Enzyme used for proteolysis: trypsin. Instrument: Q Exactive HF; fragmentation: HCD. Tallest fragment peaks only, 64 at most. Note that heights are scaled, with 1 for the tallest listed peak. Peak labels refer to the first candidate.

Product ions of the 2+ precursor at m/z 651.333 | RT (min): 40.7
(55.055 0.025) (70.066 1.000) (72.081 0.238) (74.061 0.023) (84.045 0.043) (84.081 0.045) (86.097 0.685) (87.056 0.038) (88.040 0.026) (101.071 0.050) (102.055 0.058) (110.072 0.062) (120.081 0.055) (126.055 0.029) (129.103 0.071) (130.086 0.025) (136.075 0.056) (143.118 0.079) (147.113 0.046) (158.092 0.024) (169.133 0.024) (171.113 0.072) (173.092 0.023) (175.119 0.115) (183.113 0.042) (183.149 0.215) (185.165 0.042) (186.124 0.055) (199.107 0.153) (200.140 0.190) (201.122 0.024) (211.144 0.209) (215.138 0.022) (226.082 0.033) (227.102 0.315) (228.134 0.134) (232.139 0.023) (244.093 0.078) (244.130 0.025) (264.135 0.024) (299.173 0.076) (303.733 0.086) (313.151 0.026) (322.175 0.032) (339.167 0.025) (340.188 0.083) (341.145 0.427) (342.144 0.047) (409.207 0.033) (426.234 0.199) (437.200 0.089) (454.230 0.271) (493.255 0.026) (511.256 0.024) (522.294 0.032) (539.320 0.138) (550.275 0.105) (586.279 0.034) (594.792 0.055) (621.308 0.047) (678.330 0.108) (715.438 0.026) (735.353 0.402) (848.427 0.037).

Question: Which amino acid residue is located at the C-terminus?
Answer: Arginine, i.e. R.

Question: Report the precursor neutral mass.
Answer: 1300.651 Da, from (m/z − 1.00728) × 2.

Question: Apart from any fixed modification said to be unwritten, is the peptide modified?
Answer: No, none to report.

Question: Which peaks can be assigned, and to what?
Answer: y1 +R 175.119 | y4 +GFN 493.255 | y5 +G 550.275 | y6 +A 621.308 | y7 +G 678.330 | y8 +G 735.353 | y9 +I 848.427 | y12²⁺ +PEN 594.792 | b2 +LP 211.144 | b3 +E 340.188 | b4 +N 454.230 | y1-NH3 158.092 | y12-NH3²⁺ 586.279 | b3-H2O 322.175 | b4-NH3 437.200 | a2 183.149 | a4 426.234 | internal IG-CO 143.118 | internal IG 171.113 | internal PE-CO 199.107 | internal NI-CO 200.140 | internal EN-H2O 226.082 | internal PE 227.102 | internal NI 228.134 | internal EN 244.093 | internal IGGA 299.173 | internal PEN 341.145 | imm P 70.066 | imm E-H2O 84.045 | imm L/I 86.097 | imm N 87.056 | imm E 102.055 | imm F 120.081

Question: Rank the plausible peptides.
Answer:
1. LPENIGGAGGFNR, confident, 99%

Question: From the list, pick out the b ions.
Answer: b2, b3 and b4.

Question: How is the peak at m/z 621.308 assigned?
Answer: It is y6 at m/z 621.308: the last 6 residues (AGGFNR), charge 1+.

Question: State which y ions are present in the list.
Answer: y1, y4, y5, y6, y7, y8, y9 and y12.

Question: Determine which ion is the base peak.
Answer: The peak at m/z 70.066 comes from imm P, that is, the immonium ion of proline.